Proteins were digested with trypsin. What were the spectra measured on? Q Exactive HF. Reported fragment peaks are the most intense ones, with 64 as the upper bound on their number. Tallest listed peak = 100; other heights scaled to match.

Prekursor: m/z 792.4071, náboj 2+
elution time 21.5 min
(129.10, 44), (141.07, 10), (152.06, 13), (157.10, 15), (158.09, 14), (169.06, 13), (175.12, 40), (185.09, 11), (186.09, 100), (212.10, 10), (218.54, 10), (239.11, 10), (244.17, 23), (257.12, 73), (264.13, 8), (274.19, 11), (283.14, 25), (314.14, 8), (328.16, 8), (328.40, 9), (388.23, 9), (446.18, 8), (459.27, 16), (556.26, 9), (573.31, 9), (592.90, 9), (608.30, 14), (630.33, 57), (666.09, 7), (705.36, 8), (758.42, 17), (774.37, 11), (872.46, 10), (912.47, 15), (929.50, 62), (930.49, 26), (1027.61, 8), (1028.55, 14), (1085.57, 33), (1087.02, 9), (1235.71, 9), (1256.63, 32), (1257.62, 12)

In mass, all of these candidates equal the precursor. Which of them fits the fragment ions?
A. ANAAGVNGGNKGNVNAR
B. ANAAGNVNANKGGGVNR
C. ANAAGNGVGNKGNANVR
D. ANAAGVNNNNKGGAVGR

Selected: C, ANAAGNGVGNKGNANVR. Matched b and y ions per candidate: 12 for A, 9 for B, 16 for C and 9 for D.

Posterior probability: 0.99
Peak assignments:
- y1, 175.12
- y2, 274.19
- y3, 388.23
- y4, 459.27
- y5, 573.31
- y6, 630.33
- y7, 758.42
- y8, 872.46
- y9, 929.50
- y10, 1028.55
- y11, 1085.57
- y13, 1256.63
- b2, 186.09
- b3, 257.12
- b4, 328.16
- b16++, 705.36
- y9-NH3, 912.47
- b2-NH3, 169.06
- b3-H2O, 239.11
- a2, 158.09
- internal-GV-CO, 129.10
- internal-GV, 157.10
- internal-NAAG, 314.14